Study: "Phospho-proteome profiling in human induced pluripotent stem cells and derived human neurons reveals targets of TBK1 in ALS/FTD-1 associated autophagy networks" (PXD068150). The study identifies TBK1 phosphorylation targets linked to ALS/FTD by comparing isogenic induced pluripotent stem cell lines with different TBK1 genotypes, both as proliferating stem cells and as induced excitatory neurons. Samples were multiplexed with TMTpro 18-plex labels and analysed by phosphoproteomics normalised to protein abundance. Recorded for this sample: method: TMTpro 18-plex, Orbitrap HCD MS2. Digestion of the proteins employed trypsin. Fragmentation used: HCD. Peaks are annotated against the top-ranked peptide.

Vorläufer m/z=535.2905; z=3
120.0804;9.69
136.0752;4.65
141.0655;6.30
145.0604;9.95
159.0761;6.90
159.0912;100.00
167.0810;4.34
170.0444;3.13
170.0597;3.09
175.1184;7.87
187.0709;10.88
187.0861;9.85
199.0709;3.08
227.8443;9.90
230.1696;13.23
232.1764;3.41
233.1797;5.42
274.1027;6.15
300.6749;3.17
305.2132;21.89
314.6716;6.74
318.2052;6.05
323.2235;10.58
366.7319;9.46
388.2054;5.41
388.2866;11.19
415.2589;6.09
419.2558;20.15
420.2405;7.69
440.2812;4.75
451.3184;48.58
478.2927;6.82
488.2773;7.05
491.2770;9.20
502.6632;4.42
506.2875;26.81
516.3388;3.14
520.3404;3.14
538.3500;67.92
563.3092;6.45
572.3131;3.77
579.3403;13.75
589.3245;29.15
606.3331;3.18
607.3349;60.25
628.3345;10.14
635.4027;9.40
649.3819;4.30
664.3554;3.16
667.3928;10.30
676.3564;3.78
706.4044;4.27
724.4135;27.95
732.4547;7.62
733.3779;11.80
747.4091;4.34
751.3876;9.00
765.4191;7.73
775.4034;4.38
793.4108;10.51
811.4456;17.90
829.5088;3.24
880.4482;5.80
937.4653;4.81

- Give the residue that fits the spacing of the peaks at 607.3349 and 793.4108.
  Subtraction gives 186.0759, which matches the residue mass of tryptophan (W) (186.0793).

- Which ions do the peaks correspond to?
  y1 +K(tmtpro) 451.3184
y2 +S 538.3500
y3 +E 667.3928
y4 +G 724.4135
y5 +S 811.4456
b1 +(tmtpro)-N 419.2558
b2 +S 506.2875
b3 +T 607.3349
b4 +W 793.4108
b5 +S 880.4482
b6 +G 937.4653
y2-H2O 520.3404
y3-H2O 649.3819
y4-H2O 706.4044
b2-H2O 488.2773
b3-H2O 589.3245
b4-H2O 775.4034
a2 478.2927
a3 579.3403
a4 765.4191
internal SG 145.0604
internal GE-CO 159.0761
internal GE 187.0709
internal SGE 274.1027
immonium W 159.0912
cleaved tag 305.2132

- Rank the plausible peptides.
  (tmtpro)-NSTWSGESK(tmtpro) (99%)

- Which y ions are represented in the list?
  y1, y2, y3, y4 and y5.

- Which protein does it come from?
  Nucleolin (NCL, P19338), residues 478 to 486.

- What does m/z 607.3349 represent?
  The identity of the m/z 607.3349 peak is b3: the first 3 residues (NST), charge 1+.

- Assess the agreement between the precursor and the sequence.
  m/z (calc) = 535.2906; error = -0.1 ppm.